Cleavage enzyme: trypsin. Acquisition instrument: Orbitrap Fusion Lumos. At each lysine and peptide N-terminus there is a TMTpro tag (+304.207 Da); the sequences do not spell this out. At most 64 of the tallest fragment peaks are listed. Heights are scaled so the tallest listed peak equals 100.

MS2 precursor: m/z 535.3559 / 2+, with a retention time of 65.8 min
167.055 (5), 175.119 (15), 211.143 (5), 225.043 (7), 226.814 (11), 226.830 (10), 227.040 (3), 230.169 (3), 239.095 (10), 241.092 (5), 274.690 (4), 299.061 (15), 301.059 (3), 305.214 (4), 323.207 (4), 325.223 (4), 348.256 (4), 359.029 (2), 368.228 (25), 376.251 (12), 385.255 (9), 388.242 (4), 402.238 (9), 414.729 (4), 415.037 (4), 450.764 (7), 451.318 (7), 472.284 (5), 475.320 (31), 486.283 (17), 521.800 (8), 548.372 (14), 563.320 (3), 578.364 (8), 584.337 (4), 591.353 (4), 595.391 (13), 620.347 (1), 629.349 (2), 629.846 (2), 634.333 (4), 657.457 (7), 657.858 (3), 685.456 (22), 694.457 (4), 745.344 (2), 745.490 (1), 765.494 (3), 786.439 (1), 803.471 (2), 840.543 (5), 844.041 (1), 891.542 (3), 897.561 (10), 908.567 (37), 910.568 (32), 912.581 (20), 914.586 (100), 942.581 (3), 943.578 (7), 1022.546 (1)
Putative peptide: AVPLPLR [fairly confident, 90%]
Mods: only the fixed ones; Molecular formula: C44[13C]7H89N11[15N]2O11; Intensity explained: 27%; Bond coverage: 4 of 6; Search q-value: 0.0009
Ions assigned:
167.055 5 ?
175.119 15 y1
211.143 5 ?
225.043 7 ?
226.814 11 ?
226.830 10 ?
227.040 3 ?
230.169 3 ?
239.095 10 ?
241.092 5 ?
274.690 4 ?
299.061 15 ?
301.059 3 ?
305.214 4 tag ion
323.207 4 ?
325.223 4 ?
348.256 4 a1
359.029 2 ?
368.228 25 y3-NH3
376.251 12 b1
385.255 9 y3
388.242 4 ?
402.238 9 ?
414.729 4 ?
415.037 4 ?
450.764 7 ?
451.318 7 ?
472.284 5 ?
475.320 31 b2
486.283 17 ?
521.800 8 ?
548.372 14 ?
563.320 3 ?
578.364 8 y5-NH3
584.337 4 ?
591.353 4 ?
595.391 13 y5
620.347 1 ?
629.349 2 ?
629.846 2 ?
634.333 4 ?
657.457 7 a4
657.858 3 ?
685.456 22 b4
694.457 4 y6
745.344 2 ?
745.490 1 ?
765.494 3 ?
786.439 1 ?
803.471 2 ?
840.543 5 ?
844.041 1 ?
891.542 3 ?
897.561 10 ?
908.567 37 ?
910.568 32 ?
912.581 20 ?
914.586 100 ?
942.581 3 ?
943.578 7 ?
1022.546 1 ?